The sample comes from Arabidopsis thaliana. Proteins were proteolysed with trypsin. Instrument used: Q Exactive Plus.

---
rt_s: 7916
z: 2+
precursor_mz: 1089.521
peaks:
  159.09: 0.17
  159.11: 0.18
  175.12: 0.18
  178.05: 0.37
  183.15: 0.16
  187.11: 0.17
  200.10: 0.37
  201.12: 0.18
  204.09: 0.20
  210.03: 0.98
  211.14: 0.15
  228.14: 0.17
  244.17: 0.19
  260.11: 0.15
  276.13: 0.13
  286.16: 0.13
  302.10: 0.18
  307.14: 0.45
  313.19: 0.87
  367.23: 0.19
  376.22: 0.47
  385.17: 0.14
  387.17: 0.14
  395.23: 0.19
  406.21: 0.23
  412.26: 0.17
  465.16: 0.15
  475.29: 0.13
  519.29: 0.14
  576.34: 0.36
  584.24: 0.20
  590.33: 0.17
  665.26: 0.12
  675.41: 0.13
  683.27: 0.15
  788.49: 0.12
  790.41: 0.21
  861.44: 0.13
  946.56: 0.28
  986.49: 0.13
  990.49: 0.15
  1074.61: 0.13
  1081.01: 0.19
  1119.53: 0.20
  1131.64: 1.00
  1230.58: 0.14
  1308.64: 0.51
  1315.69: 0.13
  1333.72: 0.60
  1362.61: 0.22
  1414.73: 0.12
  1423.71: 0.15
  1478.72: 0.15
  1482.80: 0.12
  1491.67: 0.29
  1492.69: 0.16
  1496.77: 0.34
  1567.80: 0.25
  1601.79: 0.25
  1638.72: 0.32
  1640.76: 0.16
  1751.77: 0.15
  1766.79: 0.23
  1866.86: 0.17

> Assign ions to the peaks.
200.10 -> b2+, 307.14 -> y2+, 313.19 -> b3+, 395.23 -> b4-NH3+, 406.21 -> y3+, 412.26 -> b4+, 519.29 -> y4+, 590.33 -> y5+, 790.41 -> y7+, 861.44 -> y8+, 990.49 -> y9+, 1081.01 -> precursor-NH3++, 1119.53 -> y10+, 1230.58 -> y11-H2O+, 1362.61 -> y12+, 1491.67 -> y13+, 1638.72 -> y14+, 1766.79 -> y15+

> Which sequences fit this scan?
QALVQFENEEEAAEALVC[Carbamidomethyl]K (secure, 99%)

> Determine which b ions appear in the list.
b2, b3 and b4.

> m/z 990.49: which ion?
m/z 990.49 = y9+; the last 9 residues (EAAEALVCK), charge 1+.

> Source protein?
Polypyrimidine tract-binding protein homolog 3 (At1g43190, Q6ICX4), residues 394 to 412; number of other genes with the same peptide: 3.

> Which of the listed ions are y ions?
y2, y3, y4, y5, y7, y8, y9, y10, y12, y13, y14 and y15.